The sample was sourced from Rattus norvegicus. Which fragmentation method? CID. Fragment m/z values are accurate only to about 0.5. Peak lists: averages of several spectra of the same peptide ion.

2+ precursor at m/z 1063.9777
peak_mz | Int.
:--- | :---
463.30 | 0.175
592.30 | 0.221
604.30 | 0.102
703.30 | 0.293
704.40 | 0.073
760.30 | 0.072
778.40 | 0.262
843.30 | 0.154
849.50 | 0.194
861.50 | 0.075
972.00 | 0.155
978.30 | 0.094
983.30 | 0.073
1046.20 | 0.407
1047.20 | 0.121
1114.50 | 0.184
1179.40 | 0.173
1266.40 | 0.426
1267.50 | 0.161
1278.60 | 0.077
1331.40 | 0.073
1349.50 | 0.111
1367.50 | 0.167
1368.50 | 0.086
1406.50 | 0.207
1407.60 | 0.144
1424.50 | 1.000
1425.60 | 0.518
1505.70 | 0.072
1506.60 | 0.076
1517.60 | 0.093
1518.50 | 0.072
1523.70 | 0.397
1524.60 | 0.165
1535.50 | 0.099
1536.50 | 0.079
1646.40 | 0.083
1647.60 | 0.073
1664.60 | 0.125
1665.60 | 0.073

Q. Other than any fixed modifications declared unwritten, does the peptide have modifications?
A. Yep: carbamidomethylation on C3 and carbamidomethylation on C4.

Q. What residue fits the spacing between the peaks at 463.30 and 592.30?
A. With a residue mass of 129.04, glutamate (E) matches the gap of 129.00.

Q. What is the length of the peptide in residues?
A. Length: 19 residues.

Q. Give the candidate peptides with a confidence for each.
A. LAC(+57.02)C(+57.02)VVGTSNSEAWESQTK
Conf.: 99%

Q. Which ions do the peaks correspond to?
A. {"463.30": "y4", "592.30": "y5", "604.30": "b5", "703.30": "b6", "704.40": "b6 M+1", "778.40": "y6", "843.30": "b8-H2O", "849.50": "y7", "861.50": "b8", "972.00": "y17^2", "978.30": "y8", "1179.40": "y10", "1266.40": "y11", "1267.50": "y11 M+1", "1278.60": "b12", "1331.40": "b13-H2O", "1349.50": "b13", "1367.50": "y12", "1368.50": "y12 M+1", "1406.50": "y13-H2O", "1407.60": "y13-H2O M+1", "1424.50": "y13", "1425.60": "y13 M+1", "1505.70": "y14-H2O", "1506.60": "y14-NH3", "1517.60": "b14-H2O", "1523.70": "y14", "1524.60": "y14 M+1", "1535.50": "b14", "1536.50": "b14 M+1", "1664.60": "b15", "1665.60": "b15 M+1"}

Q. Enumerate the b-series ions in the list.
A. b5, b6, b8, b12, b13, b14 and b15.

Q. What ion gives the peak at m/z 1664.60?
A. The ion b15 accounts for m/z 1664.60: the first 15 residues (LACCVVGTSNSEAWE), charge 1+.